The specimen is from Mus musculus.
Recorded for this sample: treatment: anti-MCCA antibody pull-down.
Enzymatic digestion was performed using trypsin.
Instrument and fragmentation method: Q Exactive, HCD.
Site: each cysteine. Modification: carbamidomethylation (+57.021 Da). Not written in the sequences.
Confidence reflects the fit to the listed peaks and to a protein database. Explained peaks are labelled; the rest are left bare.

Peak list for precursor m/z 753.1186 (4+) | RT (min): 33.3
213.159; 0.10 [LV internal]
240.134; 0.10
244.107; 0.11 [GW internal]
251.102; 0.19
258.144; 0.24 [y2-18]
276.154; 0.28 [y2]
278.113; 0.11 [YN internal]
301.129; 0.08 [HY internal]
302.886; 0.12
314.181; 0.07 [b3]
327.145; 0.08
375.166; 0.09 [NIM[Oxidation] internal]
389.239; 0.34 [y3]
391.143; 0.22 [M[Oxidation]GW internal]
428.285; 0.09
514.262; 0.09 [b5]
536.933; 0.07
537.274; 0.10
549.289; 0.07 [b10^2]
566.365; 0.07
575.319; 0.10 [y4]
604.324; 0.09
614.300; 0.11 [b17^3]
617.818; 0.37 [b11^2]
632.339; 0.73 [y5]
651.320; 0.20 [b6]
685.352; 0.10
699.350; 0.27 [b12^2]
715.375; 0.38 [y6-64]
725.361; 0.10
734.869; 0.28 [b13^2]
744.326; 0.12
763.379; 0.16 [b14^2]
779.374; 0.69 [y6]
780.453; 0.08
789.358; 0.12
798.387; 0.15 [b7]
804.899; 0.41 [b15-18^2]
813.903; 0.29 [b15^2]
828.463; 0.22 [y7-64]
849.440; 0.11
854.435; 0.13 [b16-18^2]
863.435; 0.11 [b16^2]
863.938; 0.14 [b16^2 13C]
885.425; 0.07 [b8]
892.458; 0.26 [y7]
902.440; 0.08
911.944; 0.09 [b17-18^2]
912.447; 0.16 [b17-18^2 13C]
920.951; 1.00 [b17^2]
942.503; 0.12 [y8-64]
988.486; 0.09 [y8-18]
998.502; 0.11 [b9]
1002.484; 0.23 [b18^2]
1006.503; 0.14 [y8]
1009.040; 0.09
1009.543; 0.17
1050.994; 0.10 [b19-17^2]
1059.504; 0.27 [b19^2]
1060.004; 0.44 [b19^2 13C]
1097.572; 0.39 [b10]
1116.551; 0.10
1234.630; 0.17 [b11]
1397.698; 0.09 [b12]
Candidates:
1. GKQEAHFSLVHYAGTVDYNIM[Oxidation]GWLEK - 0.99
Molecular formula: C137H201N35O40S | Calculated mass: 3008.4491 Da | Matched intensity: 84% | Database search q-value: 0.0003 | Protein match: Myosin-6 (Myh6, Q02566) | Position in protein: 572-597 | Taxon: Mus musculus | Observed mass: 3008.445 Da